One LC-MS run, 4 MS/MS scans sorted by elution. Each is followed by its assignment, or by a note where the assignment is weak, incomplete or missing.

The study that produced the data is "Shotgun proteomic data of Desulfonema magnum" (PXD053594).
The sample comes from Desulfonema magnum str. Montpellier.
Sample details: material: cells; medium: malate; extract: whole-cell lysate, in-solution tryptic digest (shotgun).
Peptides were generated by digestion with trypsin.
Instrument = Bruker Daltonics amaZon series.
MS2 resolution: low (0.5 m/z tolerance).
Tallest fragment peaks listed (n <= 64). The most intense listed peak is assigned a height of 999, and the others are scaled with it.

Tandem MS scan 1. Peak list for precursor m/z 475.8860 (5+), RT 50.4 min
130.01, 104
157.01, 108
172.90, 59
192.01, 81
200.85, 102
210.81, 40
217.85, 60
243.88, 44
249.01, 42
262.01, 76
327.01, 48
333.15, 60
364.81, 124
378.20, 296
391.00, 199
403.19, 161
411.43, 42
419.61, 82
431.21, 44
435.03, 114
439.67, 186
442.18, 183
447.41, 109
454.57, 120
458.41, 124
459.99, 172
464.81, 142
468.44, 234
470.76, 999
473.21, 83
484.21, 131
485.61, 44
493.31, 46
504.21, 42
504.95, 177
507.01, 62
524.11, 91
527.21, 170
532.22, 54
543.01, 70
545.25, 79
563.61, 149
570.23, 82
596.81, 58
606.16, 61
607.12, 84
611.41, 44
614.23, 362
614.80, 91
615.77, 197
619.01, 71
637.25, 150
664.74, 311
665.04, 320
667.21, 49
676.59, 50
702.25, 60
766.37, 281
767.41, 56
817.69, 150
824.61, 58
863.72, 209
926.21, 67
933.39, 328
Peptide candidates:
* GDLGVEIPLENVPGIQKQLVKK selected as M+1, very low
* GDLGVEIPLENVPGIQ(deam)KQLVKK, very low
* GDLGVEIPLEN(deam)VPGIQKQLVKK, very low
Either deamidation, or the instrument picked a heavier isotope.
Neutral mass: 2374.394 Da (M+1 peak)
Peaks accounted for (first sequence):
- y1-NH3, 130.01
- b2, 172.90
- b5, 442.18
- b12(2+), 619.01
- y12(2+), 676.59

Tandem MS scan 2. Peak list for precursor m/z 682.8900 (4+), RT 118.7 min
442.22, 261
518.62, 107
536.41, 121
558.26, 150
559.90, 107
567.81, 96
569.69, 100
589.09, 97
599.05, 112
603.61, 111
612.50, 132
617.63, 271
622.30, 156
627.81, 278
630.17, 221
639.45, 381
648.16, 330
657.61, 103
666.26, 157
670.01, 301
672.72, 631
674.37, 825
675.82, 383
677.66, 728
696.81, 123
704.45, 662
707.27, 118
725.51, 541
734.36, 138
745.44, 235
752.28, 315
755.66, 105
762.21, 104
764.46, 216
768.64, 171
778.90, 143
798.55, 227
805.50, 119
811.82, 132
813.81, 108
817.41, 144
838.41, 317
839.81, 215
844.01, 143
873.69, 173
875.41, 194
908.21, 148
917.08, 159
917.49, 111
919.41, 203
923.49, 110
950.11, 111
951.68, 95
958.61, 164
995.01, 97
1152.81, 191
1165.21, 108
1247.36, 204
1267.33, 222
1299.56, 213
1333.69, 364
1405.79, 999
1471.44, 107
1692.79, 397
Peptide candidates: none found
Neutral mass: 2727.531 Da

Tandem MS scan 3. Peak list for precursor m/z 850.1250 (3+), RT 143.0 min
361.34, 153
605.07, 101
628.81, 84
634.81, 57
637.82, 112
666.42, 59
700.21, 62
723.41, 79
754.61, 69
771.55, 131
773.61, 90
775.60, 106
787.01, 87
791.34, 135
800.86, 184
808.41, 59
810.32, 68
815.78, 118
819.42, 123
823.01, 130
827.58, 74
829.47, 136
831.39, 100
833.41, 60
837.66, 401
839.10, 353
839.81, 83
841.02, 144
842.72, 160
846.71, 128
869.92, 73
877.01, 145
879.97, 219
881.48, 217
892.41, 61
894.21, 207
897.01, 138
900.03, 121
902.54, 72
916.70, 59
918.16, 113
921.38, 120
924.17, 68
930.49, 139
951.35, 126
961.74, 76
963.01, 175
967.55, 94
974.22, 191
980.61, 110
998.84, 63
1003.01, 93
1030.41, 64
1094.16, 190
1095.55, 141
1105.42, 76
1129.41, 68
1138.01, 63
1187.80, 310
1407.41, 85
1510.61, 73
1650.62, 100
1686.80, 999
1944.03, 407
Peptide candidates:
* AMSDELLELIKLPNISNKFESR selected as M+1, low
Neutral mass: 2547.353 Da (M+1 peak)
Peaks accounted for:
- y5, 666.42
- y13(2+), 773.61
- b14-H2O(2+), 775.60
- b15(2+), 841.02
- y16(2+), 951.35
- y8, 980.61

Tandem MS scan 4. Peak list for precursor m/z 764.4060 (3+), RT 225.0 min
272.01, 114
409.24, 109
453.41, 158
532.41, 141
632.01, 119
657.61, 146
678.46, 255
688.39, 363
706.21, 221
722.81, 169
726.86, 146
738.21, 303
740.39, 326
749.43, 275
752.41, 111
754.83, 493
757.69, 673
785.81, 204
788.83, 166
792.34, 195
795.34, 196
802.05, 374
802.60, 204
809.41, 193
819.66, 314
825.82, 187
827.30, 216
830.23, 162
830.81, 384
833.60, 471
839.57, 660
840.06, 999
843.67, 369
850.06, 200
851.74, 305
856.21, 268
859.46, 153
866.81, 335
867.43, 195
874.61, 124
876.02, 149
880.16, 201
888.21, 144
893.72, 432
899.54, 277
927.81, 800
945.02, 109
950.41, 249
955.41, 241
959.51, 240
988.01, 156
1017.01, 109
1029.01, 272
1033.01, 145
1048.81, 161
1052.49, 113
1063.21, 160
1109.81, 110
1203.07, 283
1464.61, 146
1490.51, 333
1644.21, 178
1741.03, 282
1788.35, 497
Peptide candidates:
* M(ox)VAEGGANAVLGHIGLPRYGHR, very low
Neutral mass: 2290.196 Da
Peaks accounted for:
- y4, 532.41
- y11(2+), 632.01
- y5, 688.39
- y13(2+), 738.21
- b17(2+), 802.60
- y15(2+), 830.81
- b10-NH3, 899.54
- y8, 955.41
- y19(2+), 988.01